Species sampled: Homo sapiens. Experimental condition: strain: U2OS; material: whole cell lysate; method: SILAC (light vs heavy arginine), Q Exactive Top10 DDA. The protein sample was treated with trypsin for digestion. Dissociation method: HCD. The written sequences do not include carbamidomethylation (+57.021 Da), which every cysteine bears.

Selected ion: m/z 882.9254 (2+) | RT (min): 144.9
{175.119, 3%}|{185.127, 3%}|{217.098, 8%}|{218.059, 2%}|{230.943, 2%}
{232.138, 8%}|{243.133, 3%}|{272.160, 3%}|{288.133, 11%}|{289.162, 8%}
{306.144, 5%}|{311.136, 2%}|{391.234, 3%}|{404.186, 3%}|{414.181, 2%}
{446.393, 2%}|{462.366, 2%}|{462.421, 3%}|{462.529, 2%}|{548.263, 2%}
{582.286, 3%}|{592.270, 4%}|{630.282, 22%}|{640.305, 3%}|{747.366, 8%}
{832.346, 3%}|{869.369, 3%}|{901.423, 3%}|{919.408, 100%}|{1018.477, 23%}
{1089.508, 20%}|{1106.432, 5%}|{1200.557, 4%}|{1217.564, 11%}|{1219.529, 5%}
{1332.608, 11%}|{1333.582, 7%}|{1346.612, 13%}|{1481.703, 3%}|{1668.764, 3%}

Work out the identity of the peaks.
y(1) +R (175.119) | y(2) +N (289.162) | y(3) +D (404.186) | y(5) +ST (592.270) | y(8) +PTE (919.408) | y(9) +V (1018.477) | y(10) +A (1089.508) | y(11) +Q (1217.564) | y(12) +Q(deam) (1346.612) | b(3) +FSA (306.144) | b(5) +LQ(deam) (548.263) | b(7) +QA (747.366) | y(11)-NH3 (1200.557) | b(2)-H2O (217.098) | b(3)-H2O (288.133) | internal AL (185.127) | internal LQ(deam) (243.133) | internal SAL (272.160)

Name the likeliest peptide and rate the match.
FSALQ(deam)QAVPTESTDNR [99%]

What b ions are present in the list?
b3, b5 and b7.